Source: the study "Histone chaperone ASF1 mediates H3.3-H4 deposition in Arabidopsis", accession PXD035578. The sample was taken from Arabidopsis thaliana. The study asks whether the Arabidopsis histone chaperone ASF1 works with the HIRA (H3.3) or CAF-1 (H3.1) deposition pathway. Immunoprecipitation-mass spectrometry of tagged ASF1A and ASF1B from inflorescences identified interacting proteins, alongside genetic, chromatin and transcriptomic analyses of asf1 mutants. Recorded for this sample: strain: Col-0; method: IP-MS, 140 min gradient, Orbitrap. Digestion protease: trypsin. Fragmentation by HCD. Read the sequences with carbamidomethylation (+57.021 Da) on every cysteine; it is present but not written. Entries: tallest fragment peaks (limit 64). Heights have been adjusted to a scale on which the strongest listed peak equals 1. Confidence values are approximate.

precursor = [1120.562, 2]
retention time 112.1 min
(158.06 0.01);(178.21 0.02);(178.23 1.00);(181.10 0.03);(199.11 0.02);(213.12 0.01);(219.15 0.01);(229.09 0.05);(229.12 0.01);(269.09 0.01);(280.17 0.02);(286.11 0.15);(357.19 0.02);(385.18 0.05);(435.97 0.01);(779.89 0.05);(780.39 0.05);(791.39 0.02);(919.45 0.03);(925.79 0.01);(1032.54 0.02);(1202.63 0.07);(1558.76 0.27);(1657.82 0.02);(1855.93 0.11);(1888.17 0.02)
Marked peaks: 791.39 -> y7, 919.45 -> y8 +Q, 1032.54 -> y9 +L, 1202.63 -> y11 +GL, 1558.76 -> y15, 779.89 -> y15++, 1657.82 -> y16 +V, 1855.93 -> y18 +PT, 158.06 -> b1 +(+43.01)-N, 229.09 -> b2 +A, 286.11 -> b3 +G, 385.18 -> b4 +V, 269.09 -> b3-NH3, 357.19 -> a4, 181.10 -> internal-PT-H2O, 199.11 -> internal-PT, 780.39 -> y15++ 13C
Interpretation: (+43.01)-NAGVPTVPGSDGLLQSTEEAVR (0.40)